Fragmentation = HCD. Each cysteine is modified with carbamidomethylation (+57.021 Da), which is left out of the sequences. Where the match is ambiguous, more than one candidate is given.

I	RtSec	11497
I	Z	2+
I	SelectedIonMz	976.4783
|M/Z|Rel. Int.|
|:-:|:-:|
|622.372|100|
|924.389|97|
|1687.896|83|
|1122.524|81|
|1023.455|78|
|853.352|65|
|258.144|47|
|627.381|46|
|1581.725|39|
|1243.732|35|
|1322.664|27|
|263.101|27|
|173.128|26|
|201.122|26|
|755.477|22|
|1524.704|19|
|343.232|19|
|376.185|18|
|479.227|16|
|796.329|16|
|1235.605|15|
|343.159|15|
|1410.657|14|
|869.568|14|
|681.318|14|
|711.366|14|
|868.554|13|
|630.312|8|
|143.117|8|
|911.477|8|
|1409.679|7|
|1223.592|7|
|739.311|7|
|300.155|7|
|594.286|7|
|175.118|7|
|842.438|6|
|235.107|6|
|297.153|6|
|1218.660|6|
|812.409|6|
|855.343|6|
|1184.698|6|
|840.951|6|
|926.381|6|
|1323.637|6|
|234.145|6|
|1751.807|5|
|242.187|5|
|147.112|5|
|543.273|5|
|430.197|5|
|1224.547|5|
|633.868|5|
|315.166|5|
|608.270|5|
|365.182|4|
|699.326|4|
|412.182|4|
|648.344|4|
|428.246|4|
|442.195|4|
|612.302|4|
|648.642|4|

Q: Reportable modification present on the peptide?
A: The answer is no.

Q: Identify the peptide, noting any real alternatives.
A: SIGIGDSSIVVAGGMENMSK
Probability: 99%

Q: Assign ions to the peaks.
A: 147.112 y1 | 173.128 a2 | 201.122 b2 | 234.145 y2 | 258.144 b3 | 343.159 internal GIGD | 365.182 y3 | 428.246 b5 | 479.227 y4 | 543.273 b6 | 608.270 y5 | 612.302 b7-H2O | 630.312 b7 | 699.326 b8-H2O | 739.311 y6 | 796.329 y7 | 812.409 b9-H2O | 853.352 y8 | 911.477 b10-H2O | 924.389 y9 | 1023.455 y10 | 1122.524 y11 | 1235.605 y12 | 1322.664 y13 | 1409.679 y14 | 1524.704 y15 | 1581.725 y16 | 1751.807 y18

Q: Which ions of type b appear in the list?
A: b2, b3, b5, b6 and b7.

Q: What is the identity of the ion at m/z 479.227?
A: m/z 479.227 is y4: the last 4 residues (NMSK), charge 1+.